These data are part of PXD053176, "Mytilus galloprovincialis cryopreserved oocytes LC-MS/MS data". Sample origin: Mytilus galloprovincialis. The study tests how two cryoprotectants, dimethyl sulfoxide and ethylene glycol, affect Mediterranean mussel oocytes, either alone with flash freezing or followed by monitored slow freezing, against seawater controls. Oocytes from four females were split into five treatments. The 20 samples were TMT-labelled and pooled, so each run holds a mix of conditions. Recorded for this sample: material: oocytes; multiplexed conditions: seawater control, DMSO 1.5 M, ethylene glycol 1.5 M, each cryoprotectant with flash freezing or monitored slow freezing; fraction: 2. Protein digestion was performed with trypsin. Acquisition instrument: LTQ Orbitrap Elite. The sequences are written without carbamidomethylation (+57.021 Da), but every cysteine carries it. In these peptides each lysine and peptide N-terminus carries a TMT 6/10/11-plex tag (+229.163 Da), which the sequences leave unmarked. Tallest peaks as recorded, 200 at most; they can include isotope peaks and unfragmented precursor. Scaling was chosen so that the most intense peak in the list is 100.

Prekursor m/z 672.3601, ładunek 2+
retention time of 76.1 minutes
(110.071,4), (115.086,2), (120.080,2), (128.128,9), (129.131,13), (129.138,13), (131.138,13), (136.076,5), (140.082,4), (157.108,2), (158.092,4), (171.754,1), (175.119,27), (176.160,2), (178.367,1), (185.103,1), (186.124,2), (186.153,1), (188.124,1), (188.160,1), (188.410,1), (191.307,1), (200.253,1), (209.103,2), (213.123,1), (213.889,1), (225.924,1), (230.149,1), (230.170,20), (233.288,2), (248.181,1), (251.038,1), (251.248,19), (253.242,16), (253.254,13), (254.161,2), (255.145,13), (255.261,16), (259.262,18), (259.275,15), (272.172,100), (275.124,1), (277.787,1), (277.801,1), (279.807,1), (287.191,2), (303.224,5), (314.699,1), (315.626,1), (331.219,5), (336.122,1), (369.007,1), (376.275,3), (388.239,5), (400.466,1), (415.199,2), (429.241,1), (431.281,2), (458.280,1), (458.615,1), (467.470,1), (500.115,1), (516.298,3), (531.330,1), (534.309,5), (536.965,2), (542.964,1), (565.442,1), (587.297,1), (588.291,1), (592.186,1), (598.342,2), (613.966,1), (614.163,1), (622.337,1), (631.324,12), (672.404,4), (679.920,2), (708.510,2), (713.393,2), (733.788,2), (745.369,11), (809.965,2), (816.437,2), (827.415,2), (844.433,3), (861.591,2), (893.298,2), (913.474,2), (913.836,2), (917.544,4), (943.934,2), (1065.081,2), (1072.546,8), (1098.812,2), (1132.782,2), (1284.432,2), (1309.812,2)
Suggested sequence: TGAGN[Deamidated]NVIDPR (99%)
Formula: C53[13C]4H95N16[15N]O20
Bonds covered: 8 of 10
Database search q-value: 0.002
Protein match: Protein Asterix (MGAL_10B062966, A0A8B6GKY7)
Protein's organism: Mytilus galloprovincialis
Neutral mass: 1342.706 Da
Order not fixed by the main ion series: A3-G4, I8-D9
Interpreted peaks:
128.128 → reporter
129.131 → reporter
129.138 → reporter
131.138 → reporter
157.108 → y1-H2O
158.092 → y1-NH3
175.119 → y1
230.170 → cleaved tag
254.161 → y2-H2O
255.145 → y2-NH3
272.172 → y2
303.224 → a1
331.219 → b1
388.239 → b2
431.281 → a3
516.298 → b4
631.324 → b5
713.393 → y6
745.369 → b6
816.437 → a7
827.415 → b7-NH3
844.433 → b7
1072.546 → b9